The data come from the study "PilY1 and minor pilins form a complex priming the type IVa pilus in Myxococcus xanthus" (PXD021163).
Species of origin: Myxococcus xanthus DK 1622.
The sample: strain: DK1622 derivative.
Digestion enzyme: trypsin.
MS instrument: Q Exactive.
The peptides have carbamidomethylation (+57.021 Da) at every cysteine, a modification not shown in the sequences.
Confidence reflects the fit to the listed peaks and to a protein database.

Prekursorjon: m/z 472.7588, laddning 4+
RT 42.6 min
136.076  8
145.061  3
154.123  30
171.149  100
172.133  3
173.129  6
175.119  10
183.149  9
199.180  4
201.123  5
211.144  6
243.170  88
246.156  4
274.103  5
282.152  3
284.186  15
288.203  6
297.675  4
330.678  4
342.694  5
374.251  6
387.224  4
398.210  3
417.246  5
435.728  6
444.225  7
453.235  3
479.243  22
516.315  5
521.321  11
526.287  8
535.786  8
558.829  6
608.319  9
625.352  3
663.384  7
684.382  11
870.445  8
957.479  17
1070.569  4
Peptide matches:
1. FGKFQPLISGEYFKAR	99%
Formula: C91H134N22O22; Share of listed intensity explained: 29%; Bond coverage: 9 of 15; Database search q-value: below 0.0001; Precursor neutral mass: 1887.006 Da; Order not shown by the fragments: F1-Q5, P6-L7, G10-E11
Assigned peaks: 175.119 is y(1) | 246.156 is y(2) | 374.251 is y(3) | 521.321 is y(4) | 684.382 is y(5) | 342.694 is y(5) 2+ | 870.445 is y(7) | 435.728 is y(7) 2+ | 957.479 is y(8) | 479.243 is y(8) 2+ | 1070.569 is y(9) | 535.786 is y(9) 2+ | 608.319 is b(5) | 398.210 is y(6)-H2O 2+ | 274.103 is int. SGE | 136.076 is Imm-Y